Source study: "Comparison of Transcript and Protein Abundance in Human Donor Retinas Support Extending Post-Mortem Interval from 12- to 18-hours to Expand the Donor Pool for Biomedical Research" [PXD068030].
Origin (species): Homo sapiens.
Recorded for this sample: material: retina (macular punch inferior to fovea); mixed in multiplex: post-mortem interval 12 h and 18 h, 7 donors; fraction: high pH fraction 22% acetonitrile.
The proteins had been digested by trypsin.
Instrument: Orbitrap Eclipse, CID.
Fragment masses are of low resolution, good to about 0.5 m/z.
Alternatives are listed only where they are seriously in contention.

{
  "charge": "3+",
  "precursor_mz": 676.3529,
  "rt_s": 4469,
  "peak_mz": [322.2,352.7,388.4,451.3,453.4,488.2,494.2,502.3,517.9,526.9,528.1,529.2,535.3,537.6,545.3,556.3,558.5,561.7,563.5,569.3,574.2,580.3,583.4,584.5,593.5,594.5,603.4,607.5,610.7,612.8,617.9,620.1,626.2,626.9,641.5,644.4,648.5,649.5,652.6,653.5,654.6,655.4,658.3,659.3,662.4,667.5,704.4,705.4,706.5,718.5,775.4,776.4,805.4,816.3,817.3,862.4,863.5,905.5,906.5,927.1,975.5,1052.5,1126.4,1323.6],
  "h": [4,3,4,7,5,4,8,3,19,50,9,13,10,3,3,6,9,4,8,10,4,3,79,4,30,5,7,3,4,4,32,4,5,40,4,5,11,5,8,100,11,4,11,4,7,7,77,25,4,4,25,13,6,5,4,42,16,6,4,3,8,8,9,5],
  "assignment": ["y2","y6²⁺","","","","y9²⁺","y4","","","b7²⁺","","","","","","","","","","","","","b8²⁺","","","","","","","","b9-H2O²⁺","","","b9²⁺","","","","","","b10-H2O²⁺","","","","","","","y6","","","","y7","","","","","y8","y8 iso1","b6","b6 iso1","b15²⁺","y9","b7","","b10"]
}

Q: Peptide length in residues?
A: 16 residues.

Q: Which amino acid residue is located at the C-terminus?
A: Arginine, symbol R.

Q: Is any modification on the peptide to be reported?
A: Yes, this peptide has a TMTpro tag on the N-terminus and oxidation on M7.

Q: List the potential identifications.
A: (tmtpro)-ADLTAEM(ox)ISAPLGDFR (99%)

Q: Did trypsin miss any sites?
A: The peptide contains none.

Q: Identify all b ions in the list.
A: b6, b7, b8, b9, b10 and b15.